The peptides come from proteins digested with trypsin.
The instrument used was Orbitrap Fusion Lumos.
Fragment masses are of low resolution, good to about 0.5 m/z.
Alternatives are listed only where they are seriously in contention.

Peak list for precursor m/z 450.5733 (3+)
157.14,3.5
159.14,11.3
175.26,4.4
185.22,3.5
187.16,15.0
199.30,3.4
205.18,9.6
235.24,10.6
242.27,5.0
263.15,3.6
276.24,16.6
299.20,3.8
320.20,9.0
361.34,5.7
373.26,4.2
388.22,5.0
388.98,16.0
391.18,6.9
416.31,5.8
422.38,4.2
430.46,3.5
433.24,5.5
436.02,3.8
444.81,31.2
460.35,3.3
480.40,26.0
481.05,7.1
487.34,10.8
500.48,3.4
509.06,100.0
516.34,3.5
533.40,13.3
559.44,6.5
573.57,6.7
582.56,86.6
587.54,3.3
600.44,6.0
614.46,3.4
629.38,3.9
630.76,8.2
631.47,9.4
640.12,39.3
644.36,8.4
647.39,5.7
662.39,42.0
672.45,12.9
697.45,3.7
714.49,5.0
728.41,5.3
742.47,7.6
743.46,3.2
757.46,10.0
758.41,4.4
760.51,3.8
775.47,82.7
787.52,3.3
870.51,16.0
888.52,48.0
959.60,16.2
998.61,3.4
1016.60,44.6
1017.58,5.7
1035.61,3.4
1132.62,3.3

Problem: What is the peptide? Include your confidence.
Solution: ADFGALLERTEK, probability 99%

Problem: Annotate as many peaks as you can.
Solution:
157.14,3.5 n/a
159.14,11.3 a_2
175.26,4.4 n/a
185.22,3.5 n/a
187.16,15.0 b_2
199.30,3.4 n/a
205.18,9.6 n/a
235.24,10.6 n/a
242.27,5.0 n/a
263.15,3.6 n/a
276.24,16.6 y_2
299.20,3.8 n/a
320.20,9.0 n/a
361.34,5.7 n/a
373.26,4.2 b_4-18
388.22,5.0 y_6^2
388.98,16.0 n/a
391.18,6.9 b_4
416.31,5.8 n/a
422.38,4.2 n/a
430.46,3.5 n/a
433.24,5.5 n/a
436.02,3.8 n/a
444.81,31.2 n/a
460.35,3.3 n/a
480.40,26.0 y_8^2
481.05,7.1 n/a
487.34,10.8 b_9^2
500.48,3.4 n/a
509.06,100.0 y_9^2
516.34,3.5 y_4-17
533.40,13.3 y_4
559.44,6.5 n/a
573.57,6.7 n/a
582.56,86.6 y_10^2
587.54,3.3 n/a
600.44,6.0 n/a
614.46,3.4 n/a
629.38,3.9 n/a
630.76,8.2 n/a
631.47,9.4 n/a
640.12,39.3 y_11^2
644.36,8.4 y_5-18
647.39,5.7 n/a
662.39,42.0 y_5
672.45,12.9 n/a
697.45,3.7 n/a
714.49,5.0 n/a
728.41,5.3 n/a
742.47,7.6 n/a
743.46,3.2 n/a
757.46,10.0 y_6-18
758.41,4.4 n/a
760.51,3.8 n/a
775.47,82.7 y_6
787.52,3.3 n/a
870.51,16.0 y_7-18
888.52,48.0 y_7
959.60,16.2 y_8
998.61,3.4 y_9-18
1016.60,44.6 y_9
1017.58,5.7 y_9 13C
1035.61,3.4 n/a
1132.62,3.3 n/a

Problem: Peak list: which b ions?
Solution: b2, b4 and b9.